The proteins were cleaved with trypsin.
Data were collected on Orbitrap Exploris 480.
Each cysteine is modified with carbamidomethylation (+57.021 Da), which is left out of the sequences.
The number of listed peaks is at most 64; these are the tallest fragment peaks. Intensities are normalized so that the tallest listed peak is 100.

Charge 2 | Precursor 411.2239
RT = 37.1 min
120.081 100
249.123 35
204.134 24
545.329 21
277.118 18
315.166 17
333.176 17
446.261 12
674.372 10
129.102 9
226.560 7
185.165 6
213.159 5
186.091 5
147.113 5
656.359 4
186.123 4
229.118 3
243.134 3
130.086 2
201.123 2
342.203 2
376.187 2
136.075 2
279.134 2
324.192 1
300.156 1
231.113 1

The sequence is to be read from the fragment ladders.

Precursor record: m/z 411.2239 | charge 2+ | neutral mass 820.433 Da.

The y series is read from the C-terminus and starts from water plus a proton (19.018):
y1 147.113: +128.095 = K
y2 204.134: +57.021 = G
y3 333.176: +129.042 = E
y4 446.261: +113.085 = L/I
y5 545.329: +99.068 = V
y6 674.372: +129.043 = E
Last y -> MH+ (whole peptide): 147.07 = F

The b-ion series, read from the N-terminus, with a start of 1.007 (one proton):
b2 277.118: +276.111 = a gap that may be E + F (this step gives no order)
b3 376.187: +99.069 = V

The spectrum matches FEVIEGK, whose calculated mass is 820.433 Da. Note that the steps do not separate L from I.

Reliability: secure, 99%
Explained peaks:
147.113	y1 +K
204.134	y2 +G
333.176	y3 +E
446.261	y4 +I
545.329	y5 +V
674.372	y6 +E
277.118	b2 +FE
376.187	b3 +V
129.102	y1-H2O
130.086	y1-NH3
186.123	y2-H2O
315.166	y3-H2O
656.359	y6-H2O
249.123	a2
185.165	internal VI-CO
201.123	internal EV-CO
213.159	internal VI
229.118	internal EV
243.134	internal IE
300.156	internal IEG
324.192	internal EVI-H2O
342.203	internal EVI
120.081	immonium F